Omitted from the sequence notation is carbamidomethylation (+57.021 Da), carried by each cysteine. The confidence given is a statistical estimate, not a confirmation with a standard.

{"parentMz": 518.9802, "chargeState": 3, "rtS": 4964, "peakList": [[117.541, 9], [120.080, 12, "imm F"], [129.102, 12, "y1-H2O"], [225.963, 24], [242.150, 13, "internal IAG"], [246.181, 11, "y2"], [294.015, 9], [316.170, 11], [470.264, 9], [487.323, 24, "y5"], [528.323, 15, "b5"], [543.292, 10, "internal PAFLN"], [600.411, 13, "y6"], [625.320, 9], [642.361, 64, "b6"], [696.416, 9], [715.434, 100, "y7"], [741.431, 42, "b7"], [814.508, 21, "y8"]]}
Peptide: VPAFLNVVDIAGLVK
Conf.: near certain, 99%
Not ruled out: none close
Modified residues: none
Theoretical neutral mass: 1553.9181 Da
Matched intensity: 81%
Cleavages seen: 7 of 14
Stretches of unproven order: V1-L5, A11-L13, V14-K15

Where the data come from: Source species: Scophthalmus maximus. The sample: material: liver lipid droplets; time: 48 hours post-injection; treatment: PBS injection (control). Proteins were subjected to digestion with trypsin. MS/MS on Q Exactive HF, fragmentation by HCD.